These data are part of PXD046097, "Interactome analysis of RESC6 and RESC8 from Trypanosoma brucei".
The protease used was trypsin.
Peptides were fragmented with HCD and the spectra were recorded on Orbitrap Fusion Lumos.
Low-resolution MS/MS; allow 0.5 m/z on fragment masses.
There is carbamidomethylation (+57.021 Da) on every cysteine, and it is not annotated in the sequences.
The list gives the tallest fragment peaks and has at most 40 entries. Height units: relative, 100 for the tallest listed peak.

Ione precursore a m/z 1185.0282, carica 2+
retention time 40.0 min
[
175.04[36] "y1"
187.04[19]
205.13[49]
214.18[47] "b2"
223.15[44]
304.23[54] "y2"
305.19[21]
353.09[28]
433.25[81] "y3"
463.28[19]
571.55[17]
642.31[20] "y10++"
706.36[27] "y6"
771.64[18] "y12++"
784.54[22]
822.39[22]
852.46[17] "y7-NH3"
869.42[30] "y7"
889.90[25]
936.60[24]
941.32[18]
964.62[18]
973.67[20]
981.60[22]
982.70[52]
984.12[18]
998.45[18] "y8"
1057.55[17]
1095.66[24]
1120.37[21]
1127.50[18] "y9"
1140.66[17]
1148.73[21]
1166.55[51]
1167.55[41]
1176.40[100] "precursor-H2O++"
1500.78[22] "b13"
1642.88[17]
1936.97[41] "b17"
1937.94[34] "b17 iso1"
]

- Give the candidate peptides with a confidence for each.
  VNVGELSEEEREEYASDEER - 99%

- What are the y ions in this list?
  y1, y2, y3, y6, y7, y8, y9, y10 and y12.

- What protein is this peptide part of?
  CS domain-containing protein (Tb11.01.3290, Q383D2), residues 270 to 289.

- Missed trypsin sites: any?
  1; cleavage was missed after R11.

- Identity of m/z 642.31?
  Identity of m/z 642.31: y10++ - the last 10 residues (REEYASDEER), charge 2+.